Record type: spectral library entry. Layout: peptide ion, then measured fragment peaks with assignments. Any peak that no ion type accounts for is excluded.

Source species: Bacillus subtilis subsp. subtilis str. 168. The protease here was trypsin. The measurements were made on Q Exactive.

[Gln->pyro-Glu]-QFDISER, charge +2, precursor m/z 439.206
112.088 1 Imm-R-NH3
120.081 29 Imm-F
157.107 1 y1-H2O
158.092 4 y1-NH3
175.119 32 y1
183.114 3 int IS-H2O
189.087 3 int SE-CO
201.124 23 int IS
217.082 6 int SE
229.120 2 int DI
231.113 42 a2
259.108 19 b2
287.137 2 y2-NH3
304.161 9 y2
373.183 3 y3-H2O
391.194 100 y3
504.279 17 y4
601.293 2 y5-H2O
619.304 17 y5
Reliability: very strong, 99%

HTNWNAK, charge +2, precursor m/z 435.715
101.108 2 Imm-K
110.072 100 Imm-H
129.102 45 y1-H2O
130.086 26 y1-NH3
147.113 56 y1
159.091 4 Imm-W
211.118 4 a2
216.098 4 int TN
218.149 11 y2
239.113 11 b2
301.129 6 int NW
332.192 5 y3
353.157 3 b3
426.710 2 p-H2O^2
486.208 2 int NWNA
518.276 4 y4
521.228 2 b4-H2O
539.235 3 b4
632.314 5 y5
653.276 2 b5
733.361 5 y6
Reliability: very strong, 99%

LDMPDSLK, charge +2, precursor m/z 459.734
104.053 50 Imm-M
129.102 42 y1-H2O
130.087 23 y1-NH3
147.113 43 y1
201.124 50 a2
229.119 55 b2
260.196 9 y2
300.118 24 int PDS
347.229 29 y3
413.204 7 int PDSL
462.255 9 y4
541.300 3 y5-H2O
559.308 100 y5
690.350 37 y6
805.375 43 y7
Reliability: very strong, 99%

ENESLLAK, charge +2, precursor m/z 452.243
102.056 30 a1
129.102 49 y1-H2O
130.087 32 y1-NH3
147.113 57 y1
199.181 100 int LL-CO
201.123 12 y2-NH3
216.097 8 a2
218.150 69 y2
226.081 17 b2-H2O
227.174 15 int LL
244.093 20 b2
331.234 38 y3
444.318 20 y4
531.351 19 y5
660.398 9 y6
Reliability: very strong, 99%

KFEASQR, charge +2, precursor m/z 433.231
101.108 6 a1
102.055 3 Imm-E
112.087 6 Imm-R-NH3
120.081 14 Imm-F
158.092 18 y1-NH3
175.119 37 y1
216.097 4 int SQ
276.171 3 b2
277.117 6 int FE
286.150 5 y2-NH3
373.183 4 y3-NH3
387.204 3 b3-H2O
390.208 6 y3
424.719 2 p-NH3^2
461.247 33 y4
572.278 8 y5-H2O
590.289 80 y5
737.358 100 y6
Reliability: very strong, 99%